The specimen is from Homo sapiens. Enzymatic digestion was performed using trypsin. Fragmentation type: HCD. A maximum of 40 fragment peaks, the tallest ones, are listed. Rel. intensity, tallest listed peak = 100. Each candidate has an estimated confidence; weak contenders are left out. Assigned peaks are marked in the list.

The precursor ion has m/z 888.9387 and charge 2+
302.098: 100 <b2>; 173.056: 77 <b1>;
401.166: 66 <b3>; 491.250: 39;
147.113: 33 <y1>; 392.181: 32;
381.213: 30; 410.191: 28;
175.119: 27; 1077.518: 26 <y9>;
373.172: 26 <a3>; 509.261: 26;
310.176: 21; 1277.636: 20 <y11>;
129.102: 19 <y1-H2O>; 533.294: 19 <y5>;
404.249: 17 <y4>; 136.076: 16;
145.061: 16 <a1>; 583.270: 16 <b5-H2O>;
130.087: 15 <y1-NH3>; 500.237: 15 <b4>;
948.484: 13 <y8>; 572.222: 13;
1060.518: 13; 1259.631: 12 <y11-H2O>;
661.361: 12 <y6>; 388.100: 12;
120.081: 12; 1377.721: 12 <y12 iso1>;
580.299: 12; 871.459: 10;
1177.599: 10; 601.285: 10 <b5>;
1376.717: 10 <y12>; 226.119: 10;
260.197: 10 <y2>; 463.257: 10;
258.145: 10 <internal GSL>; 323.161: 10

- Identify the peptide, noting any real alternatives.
  (carb)-EEVVTVETWQEGSLK (prob. 0.99)

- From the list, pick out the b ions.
  b1, b2, b3, b4 and b5.